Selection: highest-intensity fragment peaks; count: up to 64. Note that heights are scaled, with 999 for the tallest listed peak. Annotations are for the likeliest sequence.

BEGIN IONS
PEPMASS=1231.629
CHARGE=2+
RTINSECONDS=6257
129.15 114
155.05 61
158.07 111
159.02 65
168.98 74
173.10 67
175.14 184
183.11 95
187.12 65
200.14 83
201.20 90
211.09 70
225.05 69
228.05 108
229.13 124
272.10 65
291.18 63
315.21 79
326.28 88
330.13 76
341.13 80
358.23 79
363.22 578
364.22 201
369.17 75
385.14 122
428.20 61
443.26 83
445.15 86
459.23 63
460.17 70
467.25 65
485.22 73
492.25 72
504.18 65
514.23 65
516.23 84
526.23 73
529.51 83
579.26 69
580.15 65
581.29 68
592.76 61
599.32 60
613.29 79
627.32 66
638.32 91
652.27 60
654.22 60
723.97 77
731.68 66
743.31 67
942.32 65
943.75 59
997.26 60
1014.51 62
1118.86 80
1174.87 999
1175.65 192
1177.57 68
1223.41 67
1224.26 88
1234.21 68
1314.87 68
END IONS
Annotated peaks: y(1)-17 (158.07), y(1) (175.14), a(2) (201.20), b(2)-18 (211.09), b(2) (229.13), y(3) (363.22), y(3) isotope (364.22), b(3) (385.14), y(4)-18 (460.17), b(4)-17 (467.25), b(5) (613.29), b(6)-17 (743.31), b(9)-18 (1014.51)
Peptide call: DIRVEFQSGGPGAPALYLLDGMR (confidence 0.90)
Calculated monoisotopic mass: 2461.2424 Da; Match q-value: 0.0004; Source protein: Esterase (MSMEI_6230, I7GFQ8); Residues: 64-86; Species: Mycolicibacterium smegmatis; Precursor neutral mass: 2461.243 Da; Order not shown by the fragments: D1-I2, V4-E5, F6-D20, G21-M22

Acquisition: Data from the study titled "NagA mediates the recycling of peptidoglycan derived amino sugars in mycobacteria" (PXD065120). The biological material was derived from Mycolicibacterium smegmatis. Conditions of this sample: material: whole cells; medium: Middlebrook 7H9; time: mid-exponential phase (OD600 0.8); genotype: nagA deletion mutant. Proteolysis: trypsin. The mass spectrometer was Orbitrap Fusion. Low-resolution MS/MS; allow 0.5 m/z on fragment masses.